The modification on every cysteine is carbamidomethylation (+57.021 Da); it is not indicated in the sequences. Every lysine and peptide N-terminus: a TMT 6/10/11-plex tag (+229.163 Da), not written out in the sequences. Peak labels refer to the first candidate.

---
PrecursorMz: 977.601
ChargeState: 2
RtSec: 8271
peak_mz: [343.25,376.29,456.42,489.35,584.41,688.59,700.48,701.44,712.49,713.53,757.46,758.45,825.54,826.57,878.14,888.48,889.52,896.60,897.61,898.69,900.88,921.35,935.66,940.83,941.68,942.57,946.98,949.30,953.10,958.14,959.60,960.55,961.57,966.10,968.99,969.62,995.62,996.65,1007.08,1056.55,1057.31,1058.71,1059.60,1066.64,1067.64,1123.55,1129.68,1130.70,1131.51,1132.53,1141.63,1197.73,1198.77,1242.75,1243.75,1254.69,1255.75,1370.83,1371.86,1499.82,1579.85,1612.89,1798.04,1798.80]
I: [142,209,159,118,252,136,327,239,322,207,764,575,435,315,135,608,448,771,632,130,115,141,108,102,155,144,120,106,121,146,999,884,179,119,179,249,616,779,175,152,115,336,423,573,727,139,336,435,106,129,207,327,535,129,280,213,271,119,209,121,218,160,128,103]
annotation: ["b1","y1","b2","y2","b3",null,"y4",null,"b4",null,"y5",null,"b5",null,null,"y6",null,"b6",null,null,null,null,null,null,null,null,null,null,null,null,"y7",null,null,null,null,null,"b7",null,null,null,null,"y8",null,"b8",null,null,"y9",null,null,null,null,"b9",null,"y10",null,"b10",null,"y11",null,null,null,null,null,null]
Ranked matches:
* ILQQLAVAMGPNIK (prob. 99%)
Modified residues: only the fixed ones | Share of listed intensity explained: 41% | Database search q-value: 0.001 | Taxon: Homo sapiens | Neutral mass: 1953.187 Da | Specificity: one end was not made by the enzyme | Stretches of unproven order: P11-N12

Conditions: In terms of species, the sample is from Homo sapiens. The sample: fraction: 18. Enzyme: trypsin. Mass spectrometer: Orbitrap Fusion Lumos. Fragmentation method: CID. The fragment scans are low resolution (about ±0.5 m/z).